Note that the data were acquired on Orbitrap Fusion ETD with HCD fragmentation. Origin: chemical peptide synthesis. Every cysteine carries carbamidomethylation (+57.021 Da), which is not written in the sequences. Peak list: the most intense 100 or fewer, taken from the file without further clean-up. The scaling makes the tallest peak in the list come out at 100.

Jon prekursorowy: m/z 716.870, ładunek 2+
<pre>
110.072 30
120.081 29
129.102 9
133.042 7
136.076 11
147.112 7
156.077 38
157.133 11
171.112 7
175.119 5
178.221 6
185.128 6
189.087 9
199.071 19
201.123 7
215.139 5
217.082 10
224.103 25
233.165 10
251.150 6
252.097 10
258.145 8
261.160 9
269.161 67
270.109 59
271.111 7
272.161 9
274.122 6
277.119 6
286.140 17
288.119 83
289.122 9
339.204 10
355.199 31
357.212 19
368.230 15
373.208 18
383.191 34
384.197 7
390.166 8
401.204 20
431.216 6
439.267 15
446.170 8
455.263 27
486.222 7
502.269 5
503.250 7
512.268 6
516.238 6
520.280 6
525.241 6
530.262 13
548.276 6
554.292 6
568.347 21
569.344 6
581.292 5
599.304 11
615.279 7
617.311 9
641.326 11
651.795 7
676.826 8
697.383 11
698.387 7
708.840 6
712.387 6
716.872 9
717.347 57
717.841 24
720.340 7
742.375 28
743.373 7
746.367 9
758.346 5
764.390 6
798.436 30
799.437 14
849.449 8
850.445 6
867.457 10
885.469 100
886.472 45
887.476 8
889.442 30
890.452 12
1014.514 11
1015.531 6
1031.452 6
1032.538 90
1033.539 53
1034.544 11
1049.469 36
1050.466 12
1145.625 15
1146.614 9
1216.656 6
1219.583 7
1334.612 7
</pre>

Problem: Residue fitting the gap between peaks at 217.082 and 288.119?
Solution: Between the peaks lies a gap of 71.037, matching alanine (A), for which the residue mass is 71.037.

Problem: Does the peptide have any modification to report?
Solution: No, none to report.

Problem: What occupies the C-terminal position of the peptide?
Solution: Residue: histidine (H).

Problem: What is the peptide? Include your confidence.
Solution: ESALFSTELSVLH [almost certain]

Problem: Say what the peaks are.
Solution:
immonium H	110.07
immonium F	120.08
y(1)	156.08
AL-CO internal	157.13
AL internal	185.13
a(2)	189.09
b(2)-H2O	199.07
LS internal	201.12
b(2)	217.08
LF-CO internal	233.17
y(2)-H2O	251.15
LF internal	261.16
y(2)	269.16
b(3)-H2O	270.11
b(3)-H2O isotope	271.11
SAL internal	272.16
b(3)	288.12
b(3) isotope	289.12
y(3)	368.23
a(4)	373.21
b(4)-H2O	383.19
b(4)-H2O isotope	384.20
b(4)	401.20
STEL internal	431.22
y(4)	455.26
a(5)	520.28
b(5)-H2O	530.26
b(5)	548.28
y(5)	568.35
y(5) isotope	569.34
y(6)	697.38
y(6) isotope	698.39
p++	716.87
y(7)	798.44
y(7) isotope	799.44
y(8)-H2O	867.46
y(8)	885.47
y(8) isotope	886.47
y(8) 2nd isotope	887.48
y(9)-H2O	1014.51
y(9)-H2O isotope	1015.53
y(9)	1032.54
y(9) isotope	1033.54
y(9) 2nd isotope	1034.54
y(10)	1145.63
y(10) isotope	1146.61
y(11)	1216.66